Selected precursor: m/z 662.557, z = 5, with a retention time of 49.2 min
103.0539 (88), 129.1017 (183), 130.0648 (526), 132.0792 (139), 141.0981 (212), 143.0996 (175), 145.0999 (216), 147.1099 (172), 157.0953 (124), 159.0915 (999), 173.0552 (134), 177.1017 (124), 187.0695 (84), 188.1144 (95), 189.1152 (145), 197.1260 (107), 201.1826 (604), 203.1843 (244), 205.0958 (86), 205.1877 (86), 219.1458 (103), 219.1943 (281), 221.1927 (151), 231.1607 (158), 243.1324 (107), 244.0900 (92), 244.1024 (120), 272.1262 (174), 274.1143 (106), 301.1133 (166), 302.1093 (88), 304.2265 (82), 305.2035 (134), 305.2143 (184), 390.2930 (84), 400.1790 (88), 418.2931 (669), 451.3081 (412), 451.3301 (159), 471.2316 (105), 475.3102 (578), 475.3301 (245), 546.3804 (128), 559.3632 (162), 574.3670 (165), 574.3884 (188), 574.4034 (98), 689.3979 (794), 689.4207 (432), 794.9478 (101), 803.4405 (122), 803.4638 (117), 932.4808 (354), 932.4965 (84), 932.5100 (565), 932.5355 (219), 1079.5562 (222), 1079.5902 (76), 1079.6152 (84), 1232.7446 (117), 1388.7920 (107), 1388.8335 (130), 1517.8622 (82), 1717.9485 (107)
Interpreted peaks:
559.3632	y4++
1232.7446	y5 +D
1388.8335	y7 +GV
1517.8622	y8 +E
794.9478	y9++ +A
1717.9485	y10 +E
418.2931	b1 +[+304.2054]-L
475.3102	b2 +G
574.3884	b3 +V
689.4207	b4 +D
932.5100	b6 +WG
1079.5902	b7 +F
301.1133	internal-GDQ
400.1790	internal-VGDQ
159.0915	Imm-W
305.2143	tag ion
Best match: [+304.2054]-LGVDWGFVGDQLEAEGVDSFK[+304.2054]K[+304.2054]
Certainty: 99%
Modifications: an iTRAQ 8-plex tag on the N-terminus, an iTRAQ 8-plex tag on K21 and an iTRAQ 8-plex tag on K22 | Chemical formula: C130[13C]21H234N35[15N]3O44 | Cleavages seen: 12 of 21 | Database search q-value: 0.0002 | Protein match: Uncharacterized protein (Ahy_A04g017076, A0A445D9V9) | Position in protein: 395-416 | Order not shown by the fragments: W5-G6, V8-L12, G16-V17, S19-K22

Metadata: Material from Arachis hypogaea was analysed. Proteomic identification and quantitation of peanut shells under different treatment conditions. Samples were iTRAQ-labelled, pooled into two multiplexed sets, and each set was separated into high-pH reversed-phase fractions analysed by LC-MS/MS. Conditions of this sample: run type: fraction series; material: shell; extract: high-pH reversed-phase peptide fraction; itraq channels: mixed treatment conditions. enzyme=trypsin. Instrument = TripleTOF 5600.